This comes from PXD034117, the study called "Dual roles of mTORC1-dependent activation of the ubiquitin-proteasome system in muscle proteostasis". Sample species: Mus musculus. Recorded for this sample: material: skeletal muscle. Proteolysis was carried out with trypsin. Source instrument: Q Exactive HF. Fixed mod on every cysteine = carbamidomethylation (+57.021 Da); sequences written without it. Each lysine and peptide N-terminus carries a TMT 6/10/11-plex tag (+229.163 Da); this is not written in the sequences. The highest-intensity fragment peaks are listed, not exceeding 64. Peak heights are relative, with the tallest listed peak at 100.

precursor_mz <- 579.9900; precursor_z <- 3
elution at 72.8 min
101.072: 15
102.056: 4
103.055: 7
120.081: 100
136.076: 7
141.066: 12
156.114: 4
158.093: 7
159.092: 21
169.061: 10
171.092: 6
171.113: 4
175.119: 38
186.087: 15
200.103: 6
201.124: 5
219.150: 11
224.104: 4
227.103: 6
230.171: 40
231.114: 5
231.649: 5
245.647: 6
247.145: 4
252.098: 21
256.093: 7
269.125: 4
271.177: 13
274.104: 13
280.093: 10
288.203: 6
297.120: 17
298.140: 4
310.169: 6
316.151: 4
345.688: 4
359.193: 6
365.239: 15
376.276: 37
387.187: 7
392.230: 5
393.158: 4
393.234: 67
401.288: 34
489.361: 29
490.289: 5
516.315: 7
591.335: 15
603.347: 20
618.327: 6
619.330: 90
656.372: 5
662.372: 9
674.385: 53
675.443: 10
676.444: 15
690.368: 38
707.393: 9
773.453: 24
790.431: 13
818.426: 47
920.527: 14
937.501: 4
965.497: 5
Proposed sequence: YPEAQFVASDILR (confidence 90%)
Error: +10.4 ppm | Explained intensity: 73% | Cleavages seen: 12 of 12 | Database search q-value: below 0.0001 | Neutral mass: 1736.948 Da
Assignments:
ion	m/z
imm. Q	101.07
imm. E	102.06
imm. F	120.08
imm. Y	136.08
y1-NH3	158.09
internal VA	171.11
y1	175.12
internal AQ	200.10
internal FV-CO	219.15
internal PE	227.10
whole tag	230.17
internal FV	247.15
internal ASD-H2O	256.09
y2-NH3	271.18
internal ASD	274.10
y2	288.20
internal PEA	298.14
internal SDI	316.15
a1	365.24
internal ASDI	387.19
b1	393.23
y3	401.29
b2	490.29
y4	516.32
a3	591.34
y5	603.35
b3	619.33
y6-H2O	656.37
a4	662.37
y6	674.39
b4	690.37
y7	773.45
a5	790.43
b5	818.43
y8	920.53
a6	937.50
b6	965.50